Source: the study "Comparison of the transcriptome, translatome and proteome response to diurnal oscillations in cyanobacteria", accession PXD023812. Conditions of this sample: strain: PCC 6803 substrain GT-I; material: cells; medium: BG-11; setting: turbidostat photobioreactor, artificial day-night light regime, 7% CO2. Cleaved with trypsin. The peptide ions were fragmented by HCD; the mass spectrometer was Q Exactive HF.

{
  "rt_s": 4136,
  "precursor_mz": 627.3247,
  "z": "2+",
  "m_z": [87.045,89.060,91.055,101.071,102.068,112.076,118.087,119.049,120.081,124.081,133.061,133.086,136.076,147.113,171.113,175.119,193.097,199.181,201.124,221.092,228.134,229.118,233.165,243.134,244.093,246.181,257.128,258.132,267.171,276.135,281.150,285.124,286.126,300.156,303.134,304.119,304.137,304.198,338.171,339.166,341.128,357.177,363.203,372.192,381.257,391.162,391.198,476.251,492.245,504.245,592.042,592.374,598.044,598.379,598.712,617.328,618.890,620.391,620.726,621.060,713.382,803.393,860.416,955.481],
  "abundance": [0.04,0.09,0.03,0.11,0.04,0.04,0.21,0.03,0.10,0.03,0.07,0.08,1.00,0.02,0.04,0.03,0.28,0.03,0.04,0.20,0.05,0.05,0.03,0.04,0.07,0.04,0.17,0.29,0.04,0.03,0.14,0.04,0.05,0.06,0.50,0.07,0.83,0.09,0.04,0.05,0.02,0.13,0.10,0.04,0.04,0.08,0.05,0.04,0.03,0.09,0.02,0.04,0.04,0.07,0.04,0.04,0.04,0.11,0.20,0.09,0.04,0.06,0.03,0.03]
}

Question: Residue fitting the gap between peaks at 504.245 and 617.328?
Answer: Observed 113.083, residue mass 113.084, matched to leucine or isoleucine (L/I).

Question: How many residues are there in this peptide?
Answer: Residue count: 11.

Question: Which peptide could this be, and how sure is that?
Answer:
  LDQFLEGLGYV	near certain

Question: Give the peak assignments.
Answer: 118.087 -> y1; 281.150 -> y2; 338.171 -> y3; 229.118 -> b2; 357.177 -> b3; 504.245 -> b4; 617.328 -> b5; 803.393 -> b7; 339.166 -> b3-H2O; 955.481 -> b9-H2O; 201.124 -> a2; 476.251 -> a4; 228.134 -> internal GLG; 300.156 -> internal LEG; 391.162 -> internal DQF; 391.198 -> internal GLGY; 101.071 -> immonium Q; 120.081 -> immonium F; 136.076 -> immonium Y

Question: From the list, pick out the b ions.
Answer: b2, b3, b4, b5 and b7.

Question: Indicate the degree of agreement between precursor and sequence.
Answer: The calculated m/z is 627.3243, so the error is +0.7 ppm.

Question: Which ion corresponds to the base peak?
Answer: m/z 136.076 is assigned as immonium Y, that is, the immonium ion of tyrosine.